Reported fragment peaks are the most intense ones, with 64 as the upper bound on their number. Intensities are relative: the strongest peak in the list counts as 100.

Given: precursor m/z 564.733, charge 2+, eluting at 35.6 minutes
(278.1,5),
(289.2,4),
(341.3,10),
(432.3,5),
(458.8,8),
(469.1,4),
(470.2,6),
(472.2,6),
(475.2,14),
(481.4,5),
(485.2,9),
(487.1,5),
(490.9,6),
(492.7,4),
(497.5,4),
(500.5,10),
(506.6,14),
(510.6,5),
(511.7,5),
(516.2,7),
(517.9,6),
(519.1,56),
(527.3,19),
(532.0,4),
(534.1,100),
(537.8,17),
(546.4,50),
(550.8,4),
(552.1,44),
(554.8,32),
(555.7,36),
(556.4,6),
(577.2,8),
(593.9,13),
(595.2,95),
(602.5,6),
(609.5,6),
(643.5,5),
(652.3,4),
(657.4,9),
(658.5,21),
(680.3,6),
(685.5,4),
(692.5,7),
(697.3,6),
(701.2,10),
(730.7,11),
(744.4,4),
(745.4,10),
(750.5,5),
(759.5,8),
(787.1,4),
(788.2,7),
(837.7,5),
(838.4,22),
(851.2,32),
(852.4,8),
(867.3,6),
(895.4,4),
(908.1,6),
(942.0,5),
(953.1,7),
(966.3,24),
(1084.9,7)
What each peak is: 534.1: y7; 697.3: y8 +Y; 851.2: y10 +PG; 278.1: b3 +GYG; 595.2: b6 +PGY; 652.3: b7 +G; 966.3: b11; 516.2: y7-H2O; 577.2: b6-H2O; 867.3: a10; 555.7: precursor-H2O^2
Possible sequences: {"GYGPGYGGEGASG": "high, 99%"}
Modifications: none
Elemental formula: C48H65N13O19
Calculated mass: 1127.4520 Da
Backbone bonds with an ion: 5 of 12
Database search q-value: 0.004
Organism: Nephila pilipes
Measured neutral mass: 1127.451 Da
Cleavage: one end was not made by the enzyme
Residues the ladder does not order: G1-G3, P4-G5, G8-A11, S12-G13

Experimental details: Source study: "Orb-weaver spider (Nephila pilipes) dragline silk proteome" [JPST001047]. The specimen is from Nephila pilipes. Enzyme: trypsin. Tandem mass spectra were obtained on LTQ Orbitrap. Fragment tolerance: 0.5 m/z.